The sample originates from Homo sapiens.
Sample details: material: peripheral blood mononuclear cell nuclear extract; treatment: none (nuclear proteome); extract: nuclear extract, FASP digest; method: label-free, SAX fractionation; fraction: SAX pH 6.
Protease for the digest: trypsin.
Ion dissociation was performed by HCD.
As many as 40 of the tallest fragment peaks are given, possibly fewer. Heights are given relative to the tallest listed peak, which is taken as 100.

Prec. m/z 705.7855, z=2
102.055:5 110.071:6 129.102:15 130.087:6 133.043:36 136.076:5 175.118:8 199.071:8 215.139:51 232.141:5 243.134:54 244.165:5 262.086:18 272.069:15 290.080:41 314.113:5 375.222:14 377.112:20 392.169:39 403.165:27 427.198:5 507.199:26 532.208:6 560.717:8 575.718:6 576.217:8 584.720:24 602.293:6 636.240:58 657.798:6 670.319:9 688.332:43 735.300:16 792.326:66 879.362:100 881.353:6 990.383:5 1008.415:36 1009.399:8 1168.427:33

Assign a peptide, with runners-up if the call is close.
IEC(+57.02)ESGVEDC(+57.02)GR (high, 99%)

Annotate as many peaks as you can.
102.055 imm. E; 133.043 imm. C(cam); 175.118 y1; 215.139 a2; 232.141 y2; 243.134 b2; 262.086 internal-EC(+57.02)-CO; 272.069 internal-EC(+57.02)-H2O; 290.080 internal-EC(+57.02); 377.112 internal-C(+57.02)ES; 392.169 y3; 403.165 b3; 507.199 y4; 532.208 b4; 575.718 y10-H2O(2+); 576.217 y10-NH3(2+); 584.720 y10(2+); 636.240 y5; 735.300 y6; 792.326 y7; 879.362 y8; 990.383 y9-H2O; 1008.415 y9; 1168.427 y10

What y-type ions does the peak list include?
y1, y2, y3, y4, y5, y6, y7, y8, y9 and y10.

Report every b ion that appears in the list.
b2, b3 and b4.

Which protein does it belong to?
Histone acetyltransferase KAT6B (KAT6B, Q8WYB5), residues 707 to 718.